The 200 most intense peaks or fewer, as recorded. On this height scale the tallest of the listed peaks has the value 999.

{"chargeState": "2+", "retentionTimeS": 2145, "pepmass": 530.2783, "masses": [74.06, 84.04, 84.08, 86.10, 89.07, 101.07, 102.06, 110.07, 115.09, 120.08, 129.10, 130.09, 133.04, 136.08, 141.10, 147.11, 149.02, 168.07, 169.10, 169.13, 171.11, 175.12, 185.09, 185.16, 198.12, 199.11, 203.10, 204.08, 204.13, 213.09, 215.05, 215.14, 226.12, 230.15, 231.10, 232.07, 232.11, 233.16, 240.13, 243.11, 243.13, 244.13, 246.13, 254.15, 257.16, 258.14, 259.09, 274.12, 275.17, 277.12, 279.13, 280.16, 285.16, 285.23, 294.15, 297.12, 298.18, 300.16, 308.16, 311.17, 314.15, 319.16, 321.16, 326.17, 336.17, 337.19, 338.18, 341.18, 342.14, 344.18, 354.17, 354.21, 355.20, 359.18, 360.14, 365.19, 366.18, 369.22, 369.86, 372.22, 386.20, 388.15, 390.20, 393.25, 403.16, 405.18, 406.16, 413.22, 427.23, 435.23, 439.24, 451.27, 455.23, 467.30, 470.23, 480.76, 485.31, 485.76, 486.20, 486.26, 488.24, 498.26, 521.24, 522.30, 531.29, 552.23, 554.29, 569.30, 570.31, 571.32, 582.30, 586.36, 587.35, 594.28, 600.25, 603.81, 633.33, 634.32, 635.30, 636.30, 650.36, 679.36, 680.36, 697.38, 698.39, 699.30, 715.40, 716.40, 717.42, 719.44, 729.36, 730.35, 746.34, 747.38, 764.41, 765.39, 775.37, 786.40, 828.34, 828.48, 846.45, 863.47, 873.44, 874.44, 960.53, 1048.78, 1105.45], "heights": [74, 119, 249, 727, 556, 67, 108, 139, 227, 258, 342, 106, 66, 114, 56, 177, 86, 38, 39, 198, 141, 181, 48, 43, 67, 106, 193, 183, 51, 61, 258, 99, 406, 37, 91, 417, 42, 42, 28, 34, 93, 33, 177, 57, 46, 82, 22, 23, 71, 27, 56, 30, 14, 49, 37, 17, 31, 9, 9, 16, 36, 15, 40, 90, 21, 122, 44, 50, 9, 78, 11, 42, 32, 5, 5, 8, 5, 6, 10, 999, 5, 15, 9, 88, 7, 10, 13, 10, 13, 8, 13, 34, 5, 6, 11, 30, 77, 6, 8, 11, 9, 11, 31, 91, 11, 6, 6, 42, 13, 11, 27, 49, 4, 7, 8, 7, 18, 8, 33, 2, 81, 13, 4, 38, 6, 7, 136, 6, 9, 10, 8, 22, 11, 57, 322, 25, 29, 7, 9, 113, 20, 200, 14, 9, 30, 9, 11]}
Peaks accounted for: 84.04 (imm. E-H2O) | 84.08 (imm. K-NH3) | 86.10 (imm. L/I) | 101.07 (imm. Q) | 102.06 (imm. E) | 129.10 (y1-H2O) | 130.09 (y1-NH3) | 133.04 (imm. C(cam)) | 147.11 (y1) | 204.08 (a2) | 232.07 (b2) | 257.16 (y2-H2O) | 258.14 (y2-NH3) | 275.17 (y2) | 326.17 (int. IET-H2O) | 344.18 (int. IET) | 354.21 (y3-H2O) | 355.20 (y3-NH3) | 372.22 (y3) | 403.16 (int. C[Carbamidomethyl]IE) | 467.30 (y4-H2O) | 485.31 (y4) | 485.76 (y8-H2O++) | 586.36 (y5) | 697.38 (y6-H2O) | 698.39 (y6-H2O isotope) | 715.40 (y6) | 716.40 (y6 isotope) | 828.48 (y7)
Sequence: AC[Carbamidomethyl]IETLPQK (confidence 0.99)
Formula: C45H78N12O15S
Calculated mass: 1058.5430 Da
Matched intensity: 41%
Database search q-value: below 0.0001
Organism: Schistosoma mansoni
Neutral mass: 1058.542 Da
Residues the ladder does not order: A1-C2

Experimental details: This one is from Schistosoma mansoni. Sample conditions: material: male posterior third (back end); time: adult, 45 days after mouse infection; sex: male. The proteins were cleaved with trypsin.